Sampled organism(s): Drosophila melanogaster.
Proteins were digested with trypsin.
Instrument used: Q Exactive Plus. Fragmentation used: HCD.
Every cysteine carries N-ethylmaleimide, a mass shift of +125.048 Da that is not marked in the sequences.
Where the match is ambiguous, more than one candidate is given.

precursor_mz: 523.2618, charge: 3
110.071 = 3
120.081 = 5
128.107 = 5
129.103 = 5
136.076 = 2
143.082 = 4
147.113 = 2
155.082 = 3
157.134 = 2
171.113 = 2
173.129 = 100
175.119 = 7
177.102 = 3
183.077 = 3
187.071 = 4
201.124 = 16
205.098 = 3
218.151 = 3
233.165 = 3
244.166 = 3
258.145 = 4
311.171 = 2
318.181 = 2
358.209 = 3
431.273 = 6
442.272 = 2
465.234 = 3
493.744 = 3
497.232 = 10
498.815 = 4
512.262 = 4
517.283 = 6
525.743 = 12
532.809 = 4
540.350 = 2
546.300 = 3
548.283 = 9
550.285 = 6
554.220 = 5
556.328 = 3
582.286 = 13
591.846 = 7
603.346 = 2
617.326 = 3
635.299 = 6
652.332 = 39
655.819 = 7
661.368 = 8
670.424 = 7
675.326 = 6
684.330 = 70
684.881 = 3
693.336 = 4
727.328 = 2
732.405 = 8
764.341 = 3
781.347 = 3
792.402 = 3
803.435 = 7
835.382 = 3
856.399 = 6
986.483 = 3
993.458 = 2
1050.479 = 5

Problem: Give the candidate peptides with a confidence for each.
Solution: SIGFIGHYM[+15.9949]DQKR [very high]

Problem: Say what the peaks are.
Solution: 175.119 y1, 431.273 y3, 546.300 y4, 693.336 y5, 856.399 y6, 993.458 y7, 497.232 y7++, 1050.479 y8, 525.743 y8++, 582.286 y9++, 655.819 y10++, 684.330 y11++, 201.124 b2, 258.145 b3, 675.326 y5-H2O, 792.402 y6-CH4SO, 465.234 y7-CH4SO++, 986.483 y8-CH4SO, 493.744 y8-CH4SO++, 550.285 y9-CH4SO++, 652.332 y11-CH4SO++, 173.129 a2, 171.113 int. IG, 177.102 int. GF-CO, 205.098 int. GF, 318.181 int. IGF, 110.071 H immonium, 120.081 F immonium, 136.076 Y immonium

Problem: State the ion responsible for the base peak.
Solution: That's a2 at m/z 173.129, in other words the first 2 residues (SI), charge 1+, minus CO.

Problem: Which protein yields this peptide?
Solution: ATP-citrate synthase (Q6AWP8), residues 1078 to 1090; number of other genes with the same peptide: 1.